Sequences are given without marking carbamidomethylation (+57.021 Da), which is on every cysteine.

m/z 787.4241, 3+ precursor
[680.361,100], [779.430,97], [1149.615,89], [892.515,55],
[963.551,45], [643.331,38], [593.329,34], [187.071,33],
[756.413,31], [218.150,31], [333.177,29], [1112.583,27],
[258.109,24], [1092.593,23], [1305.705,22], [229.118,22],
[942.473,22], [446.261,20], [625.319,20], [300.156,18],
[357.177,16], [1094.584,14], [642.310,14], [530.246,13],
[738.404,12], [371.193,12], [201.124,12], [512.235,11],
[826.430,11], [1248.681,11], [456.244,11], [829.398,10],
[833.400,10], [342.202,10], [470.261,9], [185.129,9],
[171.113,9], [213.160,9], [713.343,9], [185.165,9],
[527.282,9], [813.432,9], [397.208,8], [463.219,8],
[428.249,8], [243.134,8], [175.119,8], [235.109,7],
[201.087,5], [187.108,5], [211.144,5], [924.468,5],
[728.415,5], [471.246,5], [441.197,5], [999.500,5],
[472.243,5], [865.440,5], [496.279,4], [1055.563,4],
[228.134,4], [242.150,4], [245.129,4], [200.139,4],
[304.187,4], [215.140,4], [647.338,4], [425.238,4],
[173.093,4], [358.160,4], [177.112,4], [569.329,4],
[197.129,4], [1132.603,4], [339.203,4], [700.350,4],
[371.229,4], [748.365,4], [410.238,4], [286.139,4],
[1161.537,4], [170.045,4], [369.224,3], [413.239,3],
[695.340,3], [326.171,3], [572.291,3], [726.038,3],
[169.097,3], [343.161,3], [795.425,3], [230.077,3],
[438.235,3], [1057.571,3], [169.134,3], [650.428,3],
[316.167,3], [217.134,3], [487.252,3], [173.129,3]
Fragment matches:
| m/z | ion |
|---|---|
| 218.150 | y2 +AK |
| 333.177 | y3 +D |
| 446.261 | y4 +L |
| 593.329 | y5 +F |
| 680.361 | y6 +S |
| 779.430 | y7 +V |
| 892.515 | y8 +L |
| 963.551 | y9 +A |
| 1092.593 | y10 +E |
| 1149.615 | y11 +G |
| 1248.681 | y12 +V |
| 1305.705 | y13 +G |
| 229.118 | b2 +LD |
| 342.202 | b3 +L |
| 471.246 | b4 +E |
| 572.291 | b5 +T |
| 643.331 | b6 +A |
| 756.413 | b7 +I |
| 813.432 | b8 +G |
| 942.473 | b9 +E |
| 1055.563 | b10 +L |
| 1112.583 | b11 +G |
| 200.139 | y2-18 |
| 428.249 | y4-18 |
| 1057.571 | y21-18(2+) |
| 625.319 | b6-18 |
| 738.404 | b7-18 |
| 795.425 | b8-18 |
| 924.468 | b9-18 |
| 201.124 | a2 |
| 728.415 | a7 |
| 169.097 | internal VS-18 |
| 171.113 | internal IG |
| 173.093 | internal TA |
| 185.129 | internal AI |
| 185.165 | internal LV-28 |
| 187.071 | internal GE |
| 187.108 | internal VS |
| 201.087 | internal EA |
| 213.160 | internal LV |
| 215.140 | internal LE-28 |
| 235.109 | internal SF |
| 242.150 | internal AIG |
| 243.134 | internal LE |
| 258.109 | internal GEA |
| 286.139 | internal VGE |
| 300.156 | internal IGE |
| 343.161 | internal GVGE |
| 357.177 | internal GELG |
| 358.160 | internal DLE |
| 371.193 | internal AIGE |
| 371.229 | internal ALVS |
| 413.239 | internal IGEL |
| 463.219 | internal SFLD |
Peptide: LDLETAIGELGVGEALVSFLDAK (prob. 99%)
Molecular formula: C106H174N24O36
Monoisotopic mass: 2359.2523 Da
Matched intensity: 79%
Precursor neutral mass: 2359.250 Da

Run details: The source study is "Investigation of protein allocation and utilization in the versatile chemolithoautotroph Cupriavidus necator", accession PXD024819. organism=Cupriavidus necator H16. Experimental condition: strain: H16 (DSM 428); genome: GCA_000009285.2; material: whole cells; setting: chemostat steady state; medium: minimal medium, ammonium limitation (fructose carbon source); dilution rate: 0.20 per hour. Enzymatic digestion was performed using trypsin. Acquired on Q Exactive HF with HCD.